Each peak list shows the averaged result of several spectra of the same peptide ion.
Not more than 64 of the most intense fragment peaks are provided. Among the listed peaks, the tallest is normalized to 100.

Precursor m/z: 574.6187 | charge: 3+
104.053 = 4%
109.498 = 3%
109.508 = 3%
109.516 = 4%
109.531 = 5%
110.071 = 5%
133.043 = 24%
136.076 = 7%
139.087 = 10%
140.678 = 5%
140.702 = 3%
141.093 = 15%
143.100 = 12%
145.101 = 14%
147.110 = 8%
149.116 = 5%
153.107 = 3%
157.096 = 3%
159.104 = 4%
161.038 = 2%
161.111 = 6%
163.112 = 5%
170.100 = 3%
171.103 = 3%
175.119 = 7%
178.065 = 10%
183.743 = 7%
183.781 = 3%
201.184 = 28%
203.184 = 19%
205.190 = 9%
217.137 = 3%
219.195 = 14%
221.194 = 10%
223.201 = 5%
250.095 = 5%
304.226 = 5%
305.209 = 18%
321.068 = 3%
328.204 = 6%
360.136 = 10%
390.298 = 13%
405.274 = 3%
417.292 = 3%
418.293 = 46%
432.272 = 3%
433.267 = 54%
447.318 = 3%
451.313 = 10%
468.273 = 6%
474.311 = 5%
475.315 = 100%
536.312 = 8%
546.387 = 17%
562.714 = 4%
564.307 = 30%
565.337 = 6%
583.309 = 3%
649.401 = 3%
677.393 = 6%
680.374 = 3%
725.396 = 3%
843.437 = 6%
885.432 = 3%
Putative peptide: [+304.2054]-QMIC[+57.0215]C[+57.0215]C[+57.0215]NK[+304.2054] (99%)
Elemental formula: C55[13C]14H120N20[15N]2O20S4; Monoisotopic mass: 1720.8342 Da; Bond coverage: 6 of 7; Order not fixed by the main ion series: C6-N7
What each peak is: b1 = 433.267, b2 = 564.307, immonium C(cam) = 133.043, whole tag = 305.209, y1 = 451.313, a2 = 536.312, b3 = 677.393, immonium M = 104.053, a3 = 649.401, a1 = 405.274, y4 = 885.432, y3 = 725.396

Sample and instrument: Sample source (organism): Arabidopsis thaliana. Fragmentation technique: HCD.